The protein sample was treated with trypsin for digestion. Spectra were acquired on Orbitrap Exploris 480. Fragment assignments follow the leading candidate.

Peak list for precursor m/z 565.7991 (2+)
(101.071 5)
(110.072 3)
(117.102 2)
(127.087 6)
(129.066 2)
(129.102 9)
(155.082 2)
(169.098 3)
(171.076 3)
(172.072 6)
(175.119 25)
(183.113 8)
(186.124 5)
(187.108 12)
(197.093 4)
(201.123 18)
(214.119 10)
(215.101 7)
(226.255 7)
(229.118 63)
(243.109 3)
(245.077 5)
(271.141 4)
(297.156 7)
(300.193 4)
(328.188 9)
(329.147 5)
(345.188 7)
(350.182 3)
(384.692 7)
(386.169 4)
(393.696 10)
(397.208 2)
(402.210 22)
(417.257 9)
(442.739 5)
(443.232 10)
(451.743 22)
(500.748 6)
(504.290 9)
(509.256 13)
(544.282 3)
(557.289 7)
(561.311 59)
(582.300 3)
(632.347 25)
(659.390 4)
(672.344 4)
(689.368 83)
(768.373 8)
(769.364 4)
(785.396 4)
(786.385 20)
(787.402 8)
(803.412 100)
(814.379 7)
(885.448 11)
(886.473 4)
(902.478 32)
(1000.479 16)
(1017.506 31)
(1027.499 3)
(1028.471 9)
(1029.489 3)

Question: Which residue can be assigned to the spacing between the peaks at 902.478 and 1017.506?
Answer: Observed 115.028, residue mass 115.027, matched to aspartate (D).

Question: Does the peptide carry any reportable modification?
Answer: No modification to report.

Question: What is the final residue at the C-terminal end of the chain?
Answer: Arginine, written R.

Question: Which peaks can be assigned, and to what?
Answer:
m/z 175.119: y1 +R
m/z 417.257: y4 +GGK
m/z 504.290: y5 +S
m/z 561.311: y6 +G
m/z 632.347: y7 +A
m/z 689.368: y8 +G
m/z 345.188: y8 2+
m/z 803.412: y9 +N
m/z 402.210: y9 2+
m/z 902.478: y10 +V
m/z 451.743: y10 2+
m/z 1017.506: y11 +D
m/z 509.256: y11 2+
m/z 229.118: b2 +ID
m/z 328.188: b3 +V
m/z 544.282: y6-NH3
m/z 672.344: y8-NH3
m/z 785.396: y9-H2O
m/z 786.385: y9-NH3
m/z 393.696: y9-NH3 2+
m/z 885.448: y10-NH3
m/z 442.739: y10-H2O 2+
m/z 443.232: y10-NH3 2+
m/z 1000.479: y11-NH3
m/z 500.748: y11-NH3 2+
m/z 201.123: a2
m/z 300.193: a3
m/z 557.289: p-NH3 2+
m/z 101.071: int(GA-CO)
m/z 129.066: int(GA)
m/z 172.072: int(NG)
m/z 186.124: int(GK)
m/z 187.108: int(DV-CO)
m/z 214.119: int(VN)
m/z 215.101: int(DV)
m/z 243.109: int(NGA)
m/z 271.141: int(VNG)
m/z 329.147: int(DVN)
m/z 386.169: int(DVNG)

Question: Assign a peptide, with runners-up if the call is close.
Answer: {"IDVNGAGSGGKR": "99%"}

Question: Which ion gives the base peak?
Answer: For m/z 803.412, the assignment is y9: the last 9 residues (NGAGSGGKR), charge 1+.